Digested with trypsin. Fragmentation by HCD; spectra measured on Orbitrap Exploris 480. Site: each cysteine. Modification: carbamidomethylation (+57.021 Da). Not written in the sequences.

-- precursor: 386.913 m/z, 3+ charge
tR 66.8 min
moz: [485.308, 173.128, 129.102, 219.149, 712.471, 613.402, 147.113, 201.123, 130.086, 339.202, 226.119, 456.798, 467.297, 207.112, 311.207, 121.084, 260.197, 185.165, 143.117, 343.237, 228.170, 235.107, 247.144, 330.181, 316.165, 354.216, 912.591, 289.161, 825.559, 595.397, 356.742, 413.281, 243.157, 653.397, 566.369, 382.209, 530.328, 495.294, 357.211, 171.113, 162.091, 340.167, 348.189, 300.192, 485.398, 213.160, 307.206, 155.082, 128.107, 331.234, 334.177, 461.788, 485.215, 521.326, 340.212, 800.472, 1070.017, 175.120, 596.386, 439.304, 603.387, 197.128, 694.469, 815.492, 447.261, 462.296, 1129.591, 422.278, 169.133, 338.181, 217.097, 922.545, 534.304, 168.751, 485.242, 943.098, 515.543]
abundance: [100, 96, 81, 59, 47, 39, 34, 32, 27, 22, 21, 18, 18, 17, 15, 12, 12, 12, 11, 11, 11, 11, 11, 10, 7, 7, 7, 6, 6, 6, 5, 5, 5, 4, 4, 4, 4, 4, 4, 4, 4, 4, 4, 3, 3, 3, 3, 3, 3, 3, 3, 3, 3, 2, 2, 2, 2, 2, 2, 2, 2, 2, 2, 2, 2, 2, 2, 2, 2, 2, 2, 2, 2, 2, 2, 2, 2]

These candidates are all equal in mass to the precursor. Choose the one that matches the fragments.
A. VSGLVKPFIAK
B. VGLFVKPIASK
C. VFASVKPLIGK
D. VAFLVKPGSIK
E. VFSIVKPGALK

Option E.

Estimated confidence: 0.99
Peak assignments: y_1 147.113; y_2 260.197; y_3 331.234; y_5 485.308; y_5(2+) 243.157; y_6 613.402; y_6(2+) 307.206; y_7 712.471; y_7(2+) 356.742; y_8 825.559; y_8(2+) 413.281; y_9 912.591; y_9(2+) 456.798; y_10(2+) 530.328; b_2 247.144; b_3 334.177; b_4 447.261; y_1-H2O 129.102; y_1-NH3 130.086; y_10-H2O(2+) 521.326; b_3-H2O 316.165; a_2 219.149; internal PG 155.082; internal SI-CO 173.128; internal IV-CO 185.165; internal SI 201.123; internal FS-CO 207.112; internal IV 213.160; internal FS-H2O 217.097; internal PGA 226.119; internal VK 228.170; internal FS 235.107; internal SIV 300.192; internal FSI-H2O 330.181; internal PGAL 339.202; internal FSI 348.189; internal KPGA 354.216